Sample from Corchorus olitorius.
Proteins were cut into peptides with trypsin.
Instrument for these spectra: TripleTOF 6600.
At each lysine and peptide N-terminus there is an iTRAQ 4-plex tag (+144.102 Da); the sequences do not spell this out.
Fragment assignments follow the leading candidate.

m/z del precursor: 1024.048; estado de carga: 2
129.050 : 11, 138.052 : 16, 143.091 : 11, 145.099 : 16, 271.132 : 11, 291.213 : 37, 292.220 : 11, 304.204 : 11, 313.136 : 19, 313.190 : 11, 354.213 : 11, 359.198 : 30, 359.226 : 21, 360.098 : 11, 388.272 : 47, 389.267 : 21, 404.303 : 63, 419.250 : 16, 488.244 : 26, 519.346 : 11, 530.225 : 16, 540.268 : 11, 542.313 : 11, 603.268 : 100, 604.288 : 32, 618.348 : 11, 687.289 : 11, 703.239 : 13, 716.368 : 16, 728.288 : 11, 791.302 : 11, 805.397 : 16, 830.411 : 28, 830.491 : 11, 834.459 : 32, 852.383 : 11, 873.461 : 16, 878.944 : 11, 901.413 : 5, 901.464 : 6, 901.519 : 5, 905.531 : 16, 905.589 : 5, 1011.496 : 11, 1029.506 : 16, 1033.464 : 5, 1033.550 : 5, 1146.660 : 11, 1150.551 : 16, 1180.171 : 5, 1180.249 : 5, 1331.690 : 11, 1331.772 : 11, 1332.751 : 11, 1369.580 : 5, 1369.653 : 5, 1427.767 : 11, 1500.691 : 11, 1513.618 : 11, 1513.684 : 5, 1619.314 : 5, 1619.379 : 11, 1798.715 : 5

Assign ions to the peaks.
{"y(1) +K": 291.213, "y(2) +I": 404.303, "y(3) +D": 519.346, "y(6) +SID": 834.459, "y(7) +A": 905.531, "y(9) +QL": 1146.660, "y(12) +GGA": 1331.690, "b(2) +VD": 359.198, "b(3) +E": 488.244, "b(4) +D": 603.268, "b(5) +I": 716.368, "b(7) +GG": 830.411, "b(8) +A": 901.413, "b(9) +Q": 1029.506, "y(13)-NH3": 1427.767, "b(9)-H2O": 1011.496, "internal AQL": 313.190, "internal DED": 360.098, "y(1) 13C": 292.220}

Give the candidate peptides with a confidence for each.
VDEDIGGAQLASIDDIK
P(correct): 0.99